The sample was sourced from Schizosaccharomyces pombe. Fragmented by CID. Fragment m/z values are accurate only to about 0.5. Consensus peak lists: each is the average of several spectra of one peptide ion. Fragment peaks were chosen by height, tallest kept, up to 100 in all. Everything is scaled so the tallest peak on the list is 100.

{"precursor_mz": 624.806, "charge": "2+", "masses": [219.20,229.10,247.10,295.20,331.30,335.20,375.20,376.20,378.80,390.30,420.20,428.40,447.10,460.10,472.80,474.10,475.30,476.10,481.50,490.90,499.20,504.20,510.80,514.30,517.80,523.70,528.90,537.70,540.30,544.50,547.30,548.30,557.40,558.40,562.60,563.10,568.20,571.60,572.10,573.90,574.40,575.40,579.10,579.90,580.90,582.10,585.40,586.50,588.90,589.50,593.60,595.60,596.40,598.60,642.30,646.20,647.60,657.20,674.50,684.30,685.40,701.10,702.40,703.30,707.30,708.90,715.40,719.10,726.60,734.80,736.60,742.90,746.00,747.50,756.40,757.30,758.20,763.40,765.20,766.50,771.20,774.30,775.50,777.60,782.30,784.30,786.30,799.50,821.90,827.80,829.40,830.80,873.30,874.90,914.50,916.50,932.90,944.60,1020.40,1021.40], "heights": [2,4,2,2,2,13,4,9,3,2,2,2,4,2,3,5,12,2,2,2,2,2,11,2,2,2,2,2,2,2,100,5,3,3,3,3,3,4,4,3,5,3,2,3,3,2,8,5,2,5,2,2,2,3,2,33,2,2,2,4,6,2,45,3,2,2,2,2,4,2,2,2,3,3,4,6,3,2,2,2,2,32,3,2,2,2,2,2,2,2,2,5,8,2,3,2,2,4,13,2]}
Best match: VEFVQVPDC[Carbamidomethyl]R
Chance of being right: 0.99
Mods: carbamidomethylation on C9
Elemental formula: C54H85N15O17S
Intensity explained: 63%
Protein match: Putative uncharacterized oxidoreductase C1773.04 (SPBC1773.04, O94563)
Residues: 53-62
Interpreted peaks: 229.10 b2; 335.20 y2; 376.20 b3; 475.30 b4; 476.10 b4 isotope; 510.80 y8^2; 547.30 y4; 548.30 y4 isotope; 585.40 b5-H2O; 646.20 y5; 684.30 b6-H2O; 685.40 b6-NH3; 702.40 b6; 703.30 b6 isotope; 756.40 y6-H2O; 757.30 y6-NH3; 758.20 y6-NH3 isotope; 774.30 y6; 799.50 b7; 873.30 y7; 914.50 b8; 1020.40 y8; 1021.40 y8 isotope